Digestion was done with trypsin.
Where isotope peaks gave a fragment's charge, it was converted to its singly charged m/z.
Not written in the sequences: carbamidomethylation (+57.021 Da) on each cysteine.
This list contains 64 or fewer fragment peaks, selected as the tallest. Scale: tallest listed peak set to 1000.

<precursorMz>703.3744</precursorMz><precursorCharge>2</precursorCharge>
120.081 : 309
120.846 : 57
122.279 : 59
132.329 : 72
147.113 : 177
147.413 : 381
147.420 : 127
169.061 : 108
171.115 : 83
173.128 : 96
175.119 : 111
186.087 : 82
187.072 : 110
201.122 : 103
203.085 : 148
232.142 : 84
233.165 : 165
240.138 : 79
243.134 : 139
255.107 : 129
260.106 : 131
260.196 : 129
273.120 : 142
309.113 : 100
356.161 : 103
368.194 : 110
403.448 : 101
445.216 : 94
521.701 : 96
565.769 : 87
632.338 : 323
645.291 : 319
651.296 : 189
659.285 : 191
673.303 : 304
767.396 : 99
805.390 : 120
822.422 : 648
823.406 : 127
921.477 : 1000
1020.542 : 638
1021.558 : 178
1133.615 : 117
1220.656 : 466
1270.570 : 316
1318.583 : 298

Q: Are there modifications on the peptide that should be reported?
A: Yes, the peptide is modified: oxidation to kynurenine on W7.

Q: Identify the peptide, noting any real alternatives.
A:
1. GQSLVVW(+3.99)AISEGR [90%]

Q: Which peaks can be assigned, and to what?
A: 175.119: y1 +R; 232.142: y2 +G; 632.338: y6; 822.422: y7 +W(+3.99); 921.477: y8 +V; 1020.542: y9 +V; 1133.615: y10 +L; 1220.656: y11 +S; 186.087: b2 +GQ; 273.120: b3 +S; 805.390: y7-NH3; 169.061: b2-NH3; 255.107: b3-H2O; 368.194: b4-H2O; 173.128: SL-CO internal; 187.072: EG internal; 201.122: SL internal

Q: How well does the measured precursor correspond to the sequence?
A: theoretical_mz=703.3753; error=-1.3 ppm.

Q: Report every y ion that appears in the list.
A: y1, y2, y6, y7, y8, y9, y10 and y11.

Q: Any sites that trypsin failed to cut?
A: None.

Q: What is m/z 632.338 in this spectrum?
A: Assignment for m/z 632.338: y6, i.e. the last 6 residues (AISEGR), charge 1+.